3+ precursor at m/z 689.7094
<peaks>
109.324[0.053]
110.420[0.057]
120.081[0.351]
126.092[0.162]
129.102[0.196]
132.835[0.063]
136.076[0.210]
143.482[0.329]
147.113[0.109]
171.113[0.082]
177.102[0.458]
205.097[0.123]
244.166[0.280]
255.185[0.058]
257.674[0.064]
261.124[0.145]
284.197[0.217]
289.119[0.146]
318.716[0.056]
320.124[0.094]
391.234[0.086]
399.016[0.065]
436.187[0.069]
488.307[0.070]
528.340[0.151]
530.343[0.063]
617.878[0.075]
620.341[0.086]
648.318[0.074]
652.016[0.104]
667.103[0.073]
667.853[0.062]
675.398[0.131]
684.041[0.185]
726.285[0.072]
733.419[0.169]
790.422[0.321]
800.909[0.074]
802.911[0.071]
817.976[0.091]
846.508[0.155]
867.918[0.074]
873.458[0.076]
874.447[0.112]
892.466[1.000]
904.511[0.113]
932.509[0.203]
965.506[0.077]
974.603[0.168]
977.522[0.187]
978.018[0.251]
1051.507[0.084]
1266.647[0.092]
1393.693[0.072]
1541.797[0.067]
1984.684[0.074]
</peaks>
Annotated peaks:
* 147.113 = y1 +K
* 244.166 = y2 +P
* 391.234 = y3 +F
* 620.341 = y5 +TQ
* 733.419 = y6 +L
* 846.508 = y7 +L
* 974.603 = y8 +K
* 617.878 = y10^2 +FI
* 675.398 = y11^2 +D
* 790.422 = y13^2 +DD
* 892.466 = y15^2 +GF
* 977.522 = y16^2 +K[+42.0106]
* 652.016 = y16^3
* 284.197 = b2 +IK[+42.0106]
* 171.113 = b3^2 +G
* 667.853 = b11^2
* 129.102 = y1-H2O
* 684.041 = precursor-NH3^3
* 177.102 = internal GF-CO
* 205.097 = internal GF
* 320.124 = internal GFD
* 120.081 = F immonium
* 126.092 = K(ac)-NH3 immonium
* 978.018 = y16^2 iso1
Rank 1: IK[+42.0106]GFDDDFIKLLTQFPK
ID confidence: probable, 85%
Close rivals: none found
Chemical formula: C99H151N21O27
Precursor error: -1.2 ppm
Bonds covered: 13 of 16
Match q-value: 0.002
Organism: Caenorhabditis elegans
Order not shown by the fragments: F8-I9, T13-Q14

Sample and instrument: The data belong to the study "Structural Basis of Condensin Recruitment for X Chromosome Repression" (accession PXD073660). The origin of the sample is Caenorhabditis elegans. The sample: treatment: BS3 cross-linking; dose: 0.5 mM BS3; extract: in-gel trypsin digest of cross-linked bands. The protease used was trypsin. MS instrument: Orbitrap Ascend.